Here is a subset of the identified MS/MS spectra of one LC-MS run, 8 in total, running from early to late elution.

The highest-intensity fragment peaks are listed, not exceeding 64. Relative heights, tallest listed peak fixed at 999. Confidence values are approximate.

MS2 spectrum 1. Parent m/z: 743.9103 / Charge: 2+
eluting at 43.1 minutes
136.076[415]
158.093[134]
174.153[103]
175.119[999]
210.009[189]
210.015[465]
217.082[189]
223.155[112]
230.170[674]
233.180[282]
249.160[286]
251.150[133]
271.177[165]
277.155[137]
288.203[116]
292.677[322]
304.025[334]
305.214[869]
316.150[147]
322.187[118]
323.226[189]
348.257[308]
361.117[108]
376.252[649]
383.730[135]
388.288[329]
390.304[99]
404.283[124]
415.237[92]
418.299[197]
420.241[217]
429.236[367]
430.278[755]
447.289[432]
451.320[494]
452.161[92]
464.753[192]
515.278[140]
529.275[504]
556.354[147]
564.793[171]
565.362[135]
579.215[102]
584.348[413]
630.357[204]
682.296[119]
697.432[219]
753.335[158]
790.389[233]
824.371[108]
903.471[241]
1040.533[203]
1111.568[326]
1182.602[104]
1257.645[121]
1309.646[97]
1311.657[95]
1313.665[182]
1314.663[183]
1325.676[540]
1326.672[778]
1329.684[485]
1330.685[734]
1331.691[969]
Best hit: [+304.2071]-AAHLC[+57.0215]AEAALR
Conf.: 0.99
What each peak is:
  158.093 y1-NH3
  175.119 y1
  271.177 y2-NH3
  288.203 y2
  305.214 whole tag
  322.187 int AHL
  348.257 a1
  361.117 int C[+57.0215]AE
  376.252 b1
  429.236 b5 2+
  430.278 y4
  447.289 b2
  464.753 b6 2+
  529.275 b7 2+
  556.354 a3
  564.793 b8 2+
  584.348 b3
  630.357 y6
  697.432 b4
  790.389 y7
  903.471 y8
  1040.533 y9
  1111.568 y10

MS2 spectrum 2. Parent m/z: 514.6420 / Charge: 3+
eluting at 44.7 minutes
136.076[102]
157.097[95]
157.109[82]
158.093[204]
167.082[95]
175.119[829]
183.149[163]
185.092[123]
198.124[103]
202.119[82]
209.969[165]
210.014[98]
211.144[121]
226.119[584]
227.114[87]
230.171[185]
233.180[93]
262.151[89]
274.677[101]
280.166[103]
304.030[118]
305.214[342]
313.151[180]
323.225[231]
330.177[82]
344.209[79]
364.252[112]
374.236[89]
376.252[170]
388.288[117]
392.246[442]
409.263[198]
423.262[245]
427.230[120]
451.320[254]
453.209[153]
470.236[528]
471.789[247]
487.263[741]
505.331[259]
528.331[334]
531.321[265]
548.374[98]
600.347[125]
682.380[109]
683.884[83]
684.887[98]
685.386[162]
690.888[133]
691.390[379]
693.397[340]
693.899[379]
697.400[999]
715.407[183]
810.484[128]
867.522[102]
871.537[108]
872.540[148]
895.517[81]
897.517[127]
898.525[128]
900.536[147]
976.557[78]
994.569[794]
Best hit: [+304.2071]-SRPSLPLPQSR
Conf.: 0.99
What each peak is:
  157.097 int PS-CO
  157.109 y1-H2O
  158.093 y1-NH3
  167.082 int PS-H2O
  175.119 y1
  183.149 int LP-CO
  185.092 int PS
  198.124 int PQ-CO
  211.144 int LP
  226.119 int PQ
  262.151 y2
  274.677 b2 2+
  305.214 whole tag
  313.151 int PQS
  364.252 a1
  392.246 b1
  423.262 b5 2+
  470.236 y4-NH3
  471.789 b6 2+
  487.263 y4
  528.331 b7 2+
  531.321 b2-NH3
  600.347 y5
  697.400 y6
  715.407 b4-NH3
  810.484 y7
  897.517 y8
  898.525 y8 M+1
  976.557 y9-H2O
  994.569 y9

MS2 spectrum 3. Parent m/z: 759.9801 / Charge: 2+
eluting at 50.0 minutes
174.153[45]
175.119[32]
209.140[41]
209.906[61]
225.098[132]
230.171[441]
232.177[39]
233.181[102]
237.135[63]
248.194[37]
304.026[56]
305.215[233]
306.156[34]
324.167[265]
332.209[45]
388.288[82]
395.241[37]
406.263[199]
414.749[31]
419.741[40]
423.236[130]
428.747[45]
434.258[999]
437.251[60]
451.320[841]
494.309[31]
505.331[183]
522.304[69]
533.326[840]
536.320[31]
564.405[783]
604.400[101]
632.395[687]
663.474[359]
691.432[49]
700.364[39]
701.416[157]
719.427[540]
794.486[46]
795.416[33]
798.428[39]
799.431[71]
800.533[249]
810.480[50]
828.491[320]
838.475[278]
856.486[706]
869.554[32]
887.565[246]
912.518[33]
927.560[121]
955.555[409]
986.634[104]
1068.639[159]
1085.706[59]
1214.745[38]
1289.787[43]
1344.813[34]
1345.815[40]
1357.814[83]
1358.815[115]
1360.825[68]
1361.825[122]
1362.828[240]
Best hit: [+304.2071]-EVVSHVIK[+304.2071]
Conf.: 0.99
What each peak is:
  209.140 int HV-CO
  225.098 int SH
  237.135 int HV
  305.215 whole tag
  306.156 int VSH-H2O
  324.167 int VSH
  406.263 a1
  419.741 b5-H2O 2+
  423.236 int VVSH
  428.747 b5 2+
  434.258 b1
  437.251 int SHVI
  451.320 y1
  505.331 a2
  533.326 b2
  564.405 y2
  604.400 a3
  632.395 b3
  663.474 y3
  691.432 a4
  701.416 b4-H2O
  719.427 b4
  800.533 y4
  828.491 a5
  838.475 b5-H2O
  856.486 b5
  869.554 y5-H2O
  887.565 y5
  927.560 a6
  955.555 b6
  986.634 y6
  1068.639 b7
  1085.706 y7

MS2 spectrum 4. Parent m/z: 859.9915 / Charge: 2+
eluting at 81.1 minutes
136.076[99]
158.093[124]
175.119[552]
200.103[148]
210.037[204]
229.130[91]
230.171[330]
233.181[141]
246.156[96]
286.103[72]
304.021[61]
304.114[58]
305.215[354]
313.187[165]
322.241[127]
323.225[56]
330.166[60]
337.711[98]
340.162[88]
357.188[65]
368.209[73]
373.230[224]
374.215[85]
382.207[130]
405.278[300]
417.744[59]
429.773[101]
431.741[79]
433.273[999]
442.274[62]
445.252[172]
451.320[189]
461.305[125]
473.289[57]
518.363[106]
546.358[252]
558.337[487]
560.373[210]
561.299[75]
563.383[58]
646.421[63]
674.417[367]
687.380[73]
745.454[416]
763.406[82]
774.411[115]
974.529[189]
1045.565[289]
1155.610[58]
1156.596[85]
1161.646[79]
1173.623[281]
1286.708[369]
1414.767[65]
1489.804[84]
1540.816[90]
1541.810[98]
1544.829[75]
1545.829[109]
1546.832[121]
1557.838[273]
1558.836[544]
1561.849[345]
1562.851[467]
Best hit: [+304.2071]-QLQALSSELAQAR
Conf.: 0.99
What each peak is:
  158.093 y1-NH3
  175.119 y1
  200.103 int QA
  229.130 y2-NH3
  246.156 y2
  286.103 int SSE-H2O
  304.114 int SSE
  305.215 whole tag
  313.187 int LQA
  330.166 int SEL
  357.188 y3-NH3
  374.215 y3
  405.278 a1
  433.273 b1
  445.252 y4
  518.363 a2
  546.358 b2
  558.337 y5
  646.421 a3
  674.417 b3
  687.380 y6
  745.454 b4
  774.411 y7
  974.529 y9
  1045.565 y10
  1155.610 y11-H2O
  1156.596 y11-NH3
  1161.646 b8
  1173.623 y11
  1286.708 y12

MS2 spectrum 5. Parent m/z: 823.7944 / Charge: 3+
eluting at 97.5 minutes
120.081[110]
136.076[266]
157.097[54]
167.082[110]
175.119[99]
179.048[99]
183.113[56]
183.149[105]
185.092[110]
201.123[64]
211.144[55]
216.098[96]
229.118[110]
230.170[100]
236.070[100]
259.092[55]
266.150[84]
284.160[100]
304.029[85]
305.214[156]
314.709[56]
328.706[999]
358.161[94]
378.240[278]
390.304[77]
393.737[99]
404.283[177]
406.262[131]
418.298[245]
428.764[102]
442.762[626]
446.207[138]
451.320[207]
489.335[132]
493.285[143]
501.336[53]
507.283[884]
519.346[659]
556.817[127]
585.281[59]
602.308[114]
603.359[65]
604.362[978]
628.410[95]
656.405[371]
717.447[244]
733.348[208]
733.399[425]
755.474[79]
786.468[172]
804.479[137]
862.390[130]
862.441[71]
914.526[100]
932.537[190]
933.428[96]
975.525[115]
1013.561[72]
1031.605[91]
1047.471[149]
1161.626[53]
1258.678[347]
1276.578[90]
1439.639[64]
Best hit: [+304.2071]-TLHVEEVVPSVIEPSFGLGR
Conf.: 0.99
What each peak is:
  120.081 immonium F
  157.097 int PS-CO
  167.082 int PS-H2O
  175.119 y1
  185.092 int PS
  201.123 int VE-CO
  229.118 int VE
  259.092 int EE
  266.150 int VPS-H2O
  284.160 int VPS
  305.214 whole tag
  328.706 b3 2+
  358.161 int VEE
  378.240 b4 2+
  406.262 b1
  442.762 b5 2+
  501.336 b2-H2O
  507.283 b6 2+
  519.346 b2
  556.817 b7 2+
  628.410 a3
  656.405 b3
  733.399 y7
  755.474 b4
  862.441 y8
  975.525 y9
  1013.561 b6
  1161.626 y11
  1258.678 y12

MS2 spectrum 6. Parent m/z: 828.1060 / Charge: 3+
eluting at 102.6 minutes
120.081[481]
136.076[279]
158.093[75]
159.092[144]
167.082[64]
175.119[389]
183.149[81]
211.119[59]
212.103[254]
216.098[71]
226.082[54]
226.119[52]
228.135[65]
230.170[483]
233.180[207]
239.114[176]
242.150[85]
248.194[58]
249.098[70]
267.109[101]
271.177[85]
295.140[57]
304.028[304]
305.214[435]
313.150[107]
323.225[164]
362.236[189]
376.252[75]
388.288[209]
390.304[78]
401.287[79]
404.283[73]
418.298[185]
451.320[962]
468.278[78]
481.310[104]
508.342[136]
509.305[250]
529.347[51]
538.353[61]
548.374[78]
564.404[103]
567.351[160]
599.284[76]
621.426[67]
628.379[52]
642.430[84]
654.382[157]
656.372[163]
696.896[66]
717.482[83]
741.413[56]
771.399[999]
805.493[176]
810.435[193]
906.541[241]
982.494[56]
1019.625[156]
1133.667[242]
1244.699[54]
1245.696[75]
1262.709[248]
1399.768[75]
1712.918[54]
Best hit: [+304.2071]-GFFDPNTHENLTYLQLLR
Conf.: 0.99
What each peak is:
  120.081 immonium F
  136.076 immonium Y
  158.093 y1-NH3
  175.119 y1
  211.119 int TH-CO
  212.103 int PN
  216.098 int NT
  228.135 int NL
  239.114 int TH
  242.150 int LQ
  249.098 int HE-H2O
  267.109 int HE
  271.177 y2-NH3
  295.140 int PNT-H2O
  305.214 whole tag
  313.150 int PNT
  362.236 b1
  401.287 y3
  481.310 a2
  509.305 b2
  529.347 y4
  628.379 a3
  642.430 y5
  656.372 b3
  771.399 b4
  805.493 y6
  906.541 y7
  982.494 b6
  1019.625 y8
  1133.667 y9
  1244.699 y10-H2O
  1245.696 y10-H2O M+1
  1262.709 y10
  1399.768 y11

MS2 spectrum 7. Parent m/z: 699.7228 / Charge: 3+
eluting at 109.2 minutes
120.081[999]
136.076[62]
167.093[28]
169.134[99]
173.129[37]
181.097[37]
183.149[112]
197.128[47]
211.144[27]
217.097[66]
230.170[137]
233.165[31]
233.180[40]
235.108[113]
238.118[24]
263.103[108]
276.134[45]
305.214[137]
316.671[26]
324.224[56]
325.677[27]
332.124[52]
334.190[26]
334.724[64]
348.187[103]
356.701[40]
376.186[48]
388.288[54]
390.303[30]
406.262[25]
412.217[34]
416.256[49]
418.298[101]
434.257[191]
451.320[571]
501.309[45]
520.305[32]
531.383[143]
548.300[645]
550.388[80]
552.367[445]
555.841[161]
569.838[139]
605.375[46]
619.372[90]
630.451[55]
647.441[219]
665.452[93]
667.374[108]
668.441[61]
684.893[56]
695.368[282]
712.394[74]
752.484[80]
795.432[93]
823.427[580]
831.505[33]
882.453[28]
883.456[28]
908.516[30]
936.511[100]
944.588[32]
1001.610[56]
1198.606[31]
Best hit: [+304.2071]-ENFQIFDFSLTK[+304.2071]
Conf.: 0.99
What each peak is:
  120.081 immonium F
  217.097 int FS-H2O
  235.108 int FS
  263.103 int FD
  276.134 int FQ
  305.214 whole tag
  324.224 y3-H2O 2+
  376.186 int IFD
  406.262 a1
  434.257 b1
  451.320 y1
  520.305 a2
  548.300 b2
  552.367 y2
  647.441 y3-H2O
  665.452 y3
  667.374 a3
  695.368 b3
  752.484 y4
  795.432 a4
  823.427 b4
  908.516 a5
  936.511 b5
  1198.606 b7

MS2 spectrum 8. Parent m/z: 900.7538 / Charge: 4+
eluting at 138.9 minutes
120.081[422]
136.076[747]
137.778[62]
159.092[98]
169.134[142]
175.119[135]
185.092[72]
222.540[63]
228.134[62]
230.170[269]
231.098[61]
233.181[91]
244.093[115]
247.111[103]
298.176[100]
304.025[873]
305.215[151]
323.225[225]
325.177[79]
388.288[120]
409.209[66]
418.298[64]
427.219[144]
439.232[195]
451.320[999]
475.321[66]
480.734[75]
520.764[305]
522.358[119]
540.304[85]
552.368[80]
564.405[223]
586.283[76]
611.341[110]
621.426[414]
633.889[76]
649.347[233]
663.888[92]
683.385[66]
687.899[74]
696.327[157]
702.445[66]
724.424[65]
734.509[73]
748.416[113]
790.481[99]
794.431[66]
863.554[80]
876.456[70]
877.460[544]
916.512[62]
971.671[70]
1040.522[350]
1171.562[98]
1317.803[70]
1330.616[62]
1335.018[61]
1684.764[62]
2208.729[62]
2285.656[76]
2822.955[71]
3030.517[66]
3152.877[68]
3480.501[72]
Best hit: [+304.2071]-TQDVEYMFGVVGIPVTEIALAAQELGIK[+304.2071]
Conf.: 0.90
What each peak is:
  120.081 immonium F
  136.076 immonium Y
  231.098 int TE
  244.093 int QD
  298.176 int PVT
  305.215 whole tag
  427.219 int PVTE
  451.320 y1
  540.304 int PVTEI
  564.405 y2
  611.341 int PVTEIA
  621.426 y3
  649.347 b3
  734.509 y4
  748.416 b4
  863.554 y5
  877.460 b5
  1040.522 b6
  1171.562 b7
  1317.803 y10

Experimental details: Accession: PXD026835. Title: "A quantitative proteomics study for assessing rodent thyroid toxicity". The analysed material came from Rattus norvegicus. Male Wistar rats were fed the direct thyroid toxicant propylthiouracil or the indirect toxicant phenytoin at two doses for 2 or 4 weeks, or 4 weeks plus 2 weeks recovery, with vehicle-diet controls, to study thyroid toxicity by multi-omics. Liver and thyroid proteomes were measured in TMTpro 16-plex mixes, each combining treatment groups, controls and a pooled reference. The runs here are the two fractions of one liver TMT mix. The proteins underwent trypsin digestion. Instrument: Q Exactive HF (fragmentation by HCD).